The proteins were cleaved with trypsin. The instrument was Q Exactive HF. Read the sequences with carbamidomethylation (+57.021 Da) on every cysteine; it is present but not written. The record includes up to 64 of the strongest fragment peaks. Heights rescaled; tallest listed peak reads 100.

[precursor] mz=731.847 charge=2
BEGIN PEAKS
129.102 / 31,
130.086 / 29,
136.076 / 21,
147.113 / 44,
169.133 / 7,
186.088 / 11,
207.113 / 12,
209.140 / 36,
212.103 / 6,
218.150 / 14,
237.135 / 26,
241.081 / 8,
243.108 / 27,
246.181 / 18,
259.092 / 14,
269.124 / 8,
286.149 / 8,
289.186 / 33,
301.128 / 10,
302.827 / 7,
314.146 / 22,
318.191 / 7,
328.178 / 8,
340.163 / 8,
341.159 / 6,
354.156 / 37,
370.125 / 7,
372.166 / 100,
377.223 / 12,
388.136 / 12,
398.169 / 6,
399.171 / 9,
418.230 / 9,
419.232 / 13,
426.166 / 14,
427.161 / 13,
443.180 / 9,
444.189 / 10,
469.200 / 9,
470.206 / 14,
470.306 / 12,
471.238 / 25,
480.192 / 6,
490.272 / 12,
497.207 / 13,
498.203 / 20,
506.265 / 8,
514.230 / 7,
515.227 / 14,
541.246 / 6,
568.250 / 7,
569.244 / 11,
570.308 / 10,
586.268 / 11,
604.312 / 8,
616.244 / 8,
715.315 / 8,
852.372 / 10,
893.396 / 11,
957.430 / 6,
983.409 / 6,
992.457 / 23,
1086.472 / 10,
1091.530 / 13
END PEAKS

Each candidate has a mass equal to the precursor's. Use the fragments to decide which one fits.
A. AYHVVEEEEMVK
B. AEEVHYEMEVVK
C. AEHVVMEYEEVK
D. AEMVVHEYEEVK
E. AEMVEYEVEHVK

The answer is A. Matched b and y fragment ions: 12 for A, 2 for B, 2 for C, 2 for D and 2 for E.

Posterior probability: 99%
Assignments: y1-H2O+ = 129.102, y1-NH3+ = 130.086, imm. Y = 136.076, y1+ = 147.113, a2+ = 207.113, int HV-CO = 209.140, int HV = 237.135, int EE-H2O = 241.081, y2+ = 246.181, int EE = 259.092, int YH = 301.128, b3-H2O+ = 354.156, int EEE-H2O = 370.125, b3+ = 372.166, y3+ = 377.223, int EEE = 388.136, b4+ = 471.238, y4+ = 506.265, b5+ = 570.308, y7+ = 893.396, b8+ = 957.430, y8+ = 992.457, b9+ = 1086.472, y9+ = 1091.530